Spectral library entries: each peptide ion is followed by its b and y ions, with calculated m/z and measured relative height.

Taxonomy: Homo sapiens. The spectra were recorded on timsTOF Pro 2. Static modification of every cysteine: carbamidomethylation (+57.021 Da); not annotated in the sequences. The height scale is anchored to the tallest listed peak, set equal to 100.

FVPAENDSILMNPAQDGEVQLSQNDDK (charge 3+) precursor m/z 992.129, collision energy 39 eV
377.167	48	y3
491.210	46	y4
544.277	71	b5
619.268	39	y5
706.300	100	y6
773.346	46	b7
773.853	46	y14^2
819.384	21	y7
822.379	41	y15^2
879.400	75	y16^2
947.443	18	y8
973.463	47	b9
1001.463	46	y18^2
1086.547	20	b10
1101.521	57	y20^2
1175.554	32	y10
1232.575	19	y11
1331.630	10	b12
1347.602	21	y12
1428.683	55	b13

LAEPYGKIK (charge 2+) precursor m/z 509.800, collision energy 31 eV
260.197	19	y2
314.171	6	b3
388.292	10	y3
445.313	45	y4
608.377	28	y5
631.309	2	b6
705.429	100	y6
759.404	9	b7
834.472	36	y7
872.488	8	b8
905.509	25	y8

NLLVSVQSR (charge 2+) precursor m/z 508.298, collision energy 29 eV
228.134	14	b2
262.151	17	y2
341.218	27	b3
489.278	17	y4
527.319	2	b5
576.310	49	y5
675.378	75	y6
788.462	100	y7

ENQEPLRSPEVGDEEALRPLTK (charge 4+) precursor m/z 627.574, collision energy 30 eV
244.093	5	b2
248.160	6	y2
361.245	10	y3
372.151	9	b3
399.763	6	y7^2
434.220	19	b7^2
458.297	13	y4
464.285	8	y8^2
501.194	40	b4
526.262	14	b9^2
528.806	33	y9^2
586.320	18	y10^2
590.783	12	b10^2
614.398	13	y5
614.830	79	y11^2
640.318	13	b11^2
664.364	100	y12^2
668.828	21	b12^2
711.331	3	b6
727.482	15	y6
728.886	15	y13^2
777.412	26	y14^2
790.863	15	b14^2
798.520	31	y7
820.928	23	y15^2
855.384	17	b15^2
867.432	9	b7
927.562	15	y8
954.464	9	b8
955.521	10	y17^2
1004.047	20	y18^2
1056.605	5	y9
1068.568	10	y19^2
1171.632	7	y10
1180.559	8	b10
1228.653	6	y11
1327.722	2	y12
1456.764	2	y13

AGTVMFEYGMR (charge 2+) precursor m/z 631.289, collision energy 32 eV
329.182	21	b4
460.222	23	b5
526.244	18	y4
607.291	32	b6
655.287	52	y5
736.333	35	b7
802.355	100	y6
899.397	18	b8
933.396	79	y7
1032.464	42	y8
1133.512	12	y9
1190.533	12	y10

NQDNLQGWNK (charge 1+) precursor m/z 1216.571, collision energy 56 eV
472.179	15	b4
504.257	91	y4
585.263	66	b5
632.315	63	y5
713.321	68	b6
745.399	78	y6
770.343	29	b7
859.442	100	y7
956.422	74	b8
974.469	54	y8
1070.465	34	b9

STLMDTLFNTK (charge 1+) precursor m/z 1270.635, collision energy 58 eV
302.171	100	b3
362.203	74	y3
433.212	46	b4
509.272	66	y4
548.238	75	b5
622.356	60	y5
649.286	70	b6
723.404	72	y6
762.370	70	b7
838.430	60	y7
909.439	67	b8
969.471	52	y8
1023.482	43	b9
1124.529	37	b10